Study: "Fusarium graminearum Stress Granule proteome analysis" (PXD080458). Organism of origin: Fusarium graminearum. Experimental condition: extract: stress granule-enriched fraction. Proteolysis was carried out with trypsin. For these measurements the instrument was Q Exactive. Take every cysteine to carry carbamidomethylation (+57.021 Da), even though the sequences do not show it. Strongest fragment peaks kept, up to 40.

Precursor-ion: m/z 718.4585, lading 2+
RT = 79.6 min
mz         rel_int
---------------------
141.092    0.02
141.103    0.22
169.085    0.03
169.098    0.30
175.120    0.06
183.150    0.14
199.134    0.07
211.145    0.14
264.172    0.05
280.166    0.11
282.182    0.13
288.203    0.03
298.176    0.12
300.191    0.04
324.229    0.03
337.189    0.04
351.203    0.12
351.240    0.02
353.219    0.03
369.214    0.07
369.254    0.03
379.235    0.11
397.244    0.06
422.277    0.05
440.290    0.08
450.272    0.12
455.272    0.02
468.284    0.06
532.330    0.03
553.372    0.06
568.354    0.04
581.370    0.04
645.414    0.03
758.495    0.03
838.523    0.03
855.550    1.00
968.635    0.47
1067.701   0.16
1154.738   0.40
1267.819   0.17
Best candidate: APLSVLPLIMILR
Conf.: almost certain
Modified residues: none; Chemical formula: C68H122N16O15S; Share of listed intensity explained: 92%; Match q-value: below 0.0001; Protein match: Proline dehydrogenase (FUG_LOCUS170369, A0A2H3HSJ6); Location: 65-77; Precursor neutral mass: 1434.902 Da; Order not fixed by the main ion series: A1-P2, M10-I11
Annotation: y7 = 855.550, y8 = 968.635, y10 = 1154.738, b2 = 169.098, a2 = 141.103, y11 = 1267.819, y9 = 1067.701, internal-PL-CO = 183.150, internal-PL = 211.145, b3 = 282.182, internal-PLS = 298.176, b5-H2O = 450.272, b4-H2O = 351.203, internal-PLS-H2O = 280.166, a5 = 440.290, b4 = 369.214, b5 = 468.284, y1 = 175.120, internal-PLSV = 397.244, a6 = 553.372, b3-H2O = 264.172, b6 = 581.370, internal-PLIMI = 568.354, internal-LSV = 300.191, internal-LPL = 324.229, y4 = 532.330, y2 = 288.203, y7-NH3 = 838.523, y5 = 645.414, y6 = 758.495, internal-PLIM = 455.272